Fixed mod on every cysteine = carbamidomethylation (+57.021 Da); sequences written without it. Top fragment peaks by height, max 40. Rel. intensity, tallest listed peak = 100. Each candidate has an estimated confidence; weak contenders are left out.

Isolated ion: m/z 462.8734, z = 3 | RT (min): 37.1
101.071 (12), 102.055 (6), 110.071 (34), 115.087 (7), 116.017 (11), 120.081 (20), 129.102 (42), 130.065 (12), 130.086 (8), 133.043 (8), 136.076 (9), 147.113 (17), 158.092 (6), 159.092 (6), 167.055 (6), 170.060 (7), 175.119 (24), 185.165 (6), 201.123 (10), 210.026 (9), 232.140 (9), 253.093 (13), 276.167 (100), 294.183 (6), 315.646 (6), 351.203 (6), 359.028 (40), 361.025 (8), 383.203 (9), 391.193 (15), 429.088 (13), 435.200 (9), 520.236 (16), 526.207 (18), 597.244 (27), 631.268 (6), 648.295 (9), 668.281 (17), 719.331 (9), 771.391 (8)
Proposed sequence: HDLCAAAQEN[+0.9840]TR
Conf.: almost certain
Elemental formula: C54H87N19O22S; Monoisotopic mass: 1385.5994 Da; Cleavages seen: 9 of 11; Taxon: Homo sapiens
Peak labels: 101.071: imm(Q) | 102.055: imm(E) | 110.071: imm(H) | 133.043: imm(C(cam)) | 158.092: y_1-NH3 | 175.119: y_1 | 253.093: b_2 | 276.167: y_2 | 315.646: y_5-H2O^2 | 391.193: y_3 | 520.236: y_4 | 526.207: b_4 | 597.244: b_5 | 631.268: y_5-NH3 | 648.295: y_5 | 668.281: b_6 | 719.331: y_6

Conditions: Sample species: Homo sapiens. Protease used: trypsin. For these spectra the fragmentation method was HCD.